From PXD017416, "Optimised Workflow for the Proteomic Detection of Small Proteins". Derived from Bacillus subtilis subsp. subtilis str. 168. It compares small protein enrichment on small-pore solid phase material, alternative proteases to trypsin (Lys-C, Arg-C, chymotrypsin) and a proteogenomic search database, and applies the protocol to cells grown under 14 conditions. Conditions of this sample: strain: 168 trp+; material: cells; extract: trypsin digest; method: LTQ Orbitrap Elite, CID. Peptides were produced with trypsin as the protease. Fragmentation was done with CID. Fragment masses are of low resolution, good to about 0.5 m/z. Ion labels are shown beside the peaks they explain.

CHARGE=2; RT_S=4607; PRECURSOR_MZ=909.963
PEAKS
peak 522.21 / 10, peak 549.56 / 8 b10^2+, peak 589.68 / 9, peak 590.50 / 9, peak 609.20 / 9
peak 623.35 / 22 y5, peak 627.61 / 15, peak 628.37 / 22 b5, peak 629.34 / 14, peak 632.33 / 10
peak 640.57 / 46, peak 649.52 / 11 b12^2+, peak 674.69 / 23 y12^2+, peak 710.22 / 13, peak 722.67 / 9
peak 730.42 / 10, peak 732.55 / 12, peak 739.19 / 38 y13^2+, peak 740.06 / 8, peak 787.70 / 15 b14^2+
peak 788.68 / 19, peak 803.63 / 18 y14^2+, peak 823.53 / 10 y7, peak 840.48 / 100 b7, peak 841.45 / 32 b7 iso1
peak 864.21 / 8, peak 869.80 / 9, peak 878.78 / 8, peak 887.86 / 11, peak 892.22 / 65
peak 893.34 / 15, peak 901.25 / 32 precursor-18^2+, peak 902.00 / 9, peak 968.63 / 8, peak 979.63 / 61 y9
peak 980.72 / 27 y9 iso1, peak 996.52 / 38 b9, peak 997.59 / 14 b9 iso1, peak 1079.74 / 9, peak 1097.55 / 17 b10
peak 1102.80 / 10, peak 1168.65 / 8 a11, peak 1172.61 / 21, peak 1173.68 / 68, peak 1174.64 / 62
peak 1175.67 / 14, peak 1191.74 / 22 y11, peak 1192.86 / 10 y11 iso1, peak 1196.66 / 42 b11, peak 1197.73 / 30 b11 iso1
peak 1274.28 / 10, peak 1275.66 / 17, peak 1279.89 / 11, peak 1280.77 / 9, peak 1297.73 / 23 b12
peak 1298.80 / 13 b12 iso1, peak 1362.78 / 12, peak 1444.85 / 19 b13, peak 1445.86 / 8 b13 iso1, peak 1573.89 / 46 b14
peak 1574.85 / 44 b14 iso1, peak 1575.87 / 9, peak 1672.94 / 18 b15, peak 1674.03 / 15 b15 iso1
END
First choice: (+57.02)-GVEERPDGVTVTFEVK [0.70]
Observed mass: 1817.911 Da